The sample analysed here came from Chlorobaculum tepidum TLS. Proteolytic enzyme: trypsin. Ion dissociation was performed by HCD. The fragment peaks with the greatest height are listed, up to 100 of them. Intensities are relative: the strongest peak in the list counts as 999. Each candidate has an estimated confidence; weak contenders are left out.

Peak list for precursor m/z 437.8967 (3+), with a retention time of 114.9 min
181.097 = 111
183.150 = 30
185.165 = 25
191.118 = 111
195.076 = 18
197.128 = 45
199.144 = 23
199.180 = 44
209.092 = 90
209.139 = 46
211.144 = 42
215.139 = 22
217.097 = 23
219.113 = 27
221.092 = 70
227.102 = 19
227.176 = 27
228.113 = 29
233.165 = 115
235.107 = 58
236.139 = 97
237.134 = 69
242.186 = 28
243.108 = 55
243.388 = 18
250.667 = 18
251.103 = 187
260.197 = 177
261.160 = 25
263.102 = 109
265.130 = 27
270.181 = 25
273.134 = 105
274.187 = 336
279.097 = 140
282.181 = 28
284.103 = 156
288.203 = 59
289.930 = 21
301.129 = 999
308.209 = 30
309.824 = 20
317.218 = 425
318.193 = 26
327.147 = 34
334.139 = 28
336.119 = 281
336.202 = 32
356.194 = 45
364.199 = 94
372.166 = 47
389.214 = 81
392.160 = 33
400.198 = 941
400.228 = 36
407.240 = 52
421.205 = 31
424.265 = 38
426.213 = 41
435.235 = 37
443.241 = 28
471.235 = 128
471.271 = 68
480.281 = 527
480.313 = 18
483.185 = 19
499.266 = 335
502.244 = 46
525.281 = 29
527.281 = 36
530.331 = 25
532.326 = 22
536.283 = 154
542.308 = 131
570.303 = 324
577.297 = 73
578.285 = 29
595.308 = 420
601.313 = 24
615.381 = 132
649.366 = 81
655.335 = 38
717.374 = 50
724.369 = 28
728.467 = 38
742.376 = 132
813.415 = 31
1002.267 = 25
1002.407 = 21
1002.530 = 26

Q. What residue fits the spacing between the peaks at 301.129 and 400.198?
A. Observed 99.069, residue mass 99.068, matched to valine (V).

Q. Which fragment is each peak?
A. 191.118 -> internal AF-CO; 199.144 -> internal VV; 209.139 -> internal HV-CO; 219.113 -> internal AF; 221.092 -> internal YG; 235.107 -> internal FD-CO; 237.134 -> internal HV; 242.186 -> y2-H2O; 251.103 -> internal DY-CO; 260.197 -> y2; 263.102 -> internal FD; 270.181 -> internal VVA; 273.134 -> a2; 279.097 -> internal DY; 301.129 -> b2; 317.218 -> y3; 334.139 -> internal AFD; 336.119 -> internal DYG; 336.202 -> internal HVV; 400.198 -> b3; 407.240 -> internal HVVA; 471.271 -> a4; 480.281 -> y4; 483.185 -> internal FDYG; 499.266 -> b4; 542.308 -> a5; 570.303 -> b5; 577.297 -> y5-H2O; 578.285 -> y5-NH3; 595.308 -> y5; 717.374 -> b6; 724.369 -> y6-H2O; 742.376 -> y6; 813.415 -> y7

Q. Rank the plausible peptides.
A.
#1 YHVVAFDYGIK, confident

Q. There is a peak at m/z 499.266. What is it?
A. At m/z 499.266 the ion is b4, which denotes the first 4 residues (YHVV), charge 1+.

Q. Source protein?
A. Carbamoyl phosphate synthase small chain (carA, Q8KGA2), residues 177 to 187.